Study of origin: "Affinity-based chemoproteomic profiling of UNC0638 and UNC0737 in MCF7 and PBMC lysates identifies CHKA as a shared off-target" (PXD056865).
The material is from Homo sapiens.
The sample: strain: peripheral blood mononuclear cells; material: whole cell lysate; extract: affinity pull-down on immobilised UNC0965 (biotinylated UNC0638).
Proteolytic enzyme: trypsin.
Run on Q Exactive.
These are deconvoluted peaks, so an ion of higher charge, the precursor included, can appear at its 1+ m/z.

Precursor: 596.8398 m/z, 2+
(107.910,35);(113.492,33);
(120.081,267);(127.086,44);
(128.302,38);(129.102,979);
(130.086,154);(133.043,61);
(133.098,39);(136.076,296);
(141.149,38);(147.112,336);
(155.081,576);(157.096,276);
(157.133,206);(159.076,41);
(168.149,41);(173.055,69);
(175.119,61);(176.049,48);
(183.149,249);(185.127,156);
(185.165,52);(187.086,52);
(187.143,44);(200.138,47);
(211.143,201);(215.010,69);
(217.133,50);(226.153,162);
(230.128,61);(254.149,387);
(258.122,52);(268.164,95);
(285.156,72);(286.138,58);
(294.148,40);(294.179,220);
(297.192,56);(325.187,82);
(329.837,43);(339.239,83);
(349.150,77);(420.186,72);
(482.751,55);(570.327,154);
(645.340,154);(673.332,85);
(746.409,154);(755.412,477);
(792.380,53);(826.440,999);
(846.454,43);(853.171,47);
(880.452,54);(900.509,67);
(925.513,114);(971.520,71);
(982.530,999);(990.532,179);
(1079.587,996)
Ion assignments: y9 at 982.530, y7 at 826.440, y10 at 1079.587, y1-H2O at 129.102, int PG at 155.081, y6 at 755.412, int PGV at 254.149, y1 at 147.112, Imm-Y at 136.076, int GV at 157.096, Imm-F at 120.081, a2 at 183.149, y2 at 294.179, b2 at 211.143, y4 at 570.327, y1-NH3 at 130.086, y8 at 925.513, b3 at 268.164, int PGVA at 325.187, int GQY at 349.150, int GVAG at 285.156, int AGQY at 420.186, int PG-CO at 127.086
Top candidate: LPGVAGQYLFK
Confidence: 99%
Also possible: none
Theoretical neutral mass: 1191.6652 Da
Precursor error: -0.1 ppm
Backbone bonds with an ion: 8 of 10
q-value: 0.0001
Source protein: RNA N(6)-adenosine-methyltransferase METTL16 (METTL16, Q86W50)
Residues: 507-517
Species: Homo sapiens
Measured neutral mass: 1191.665 Da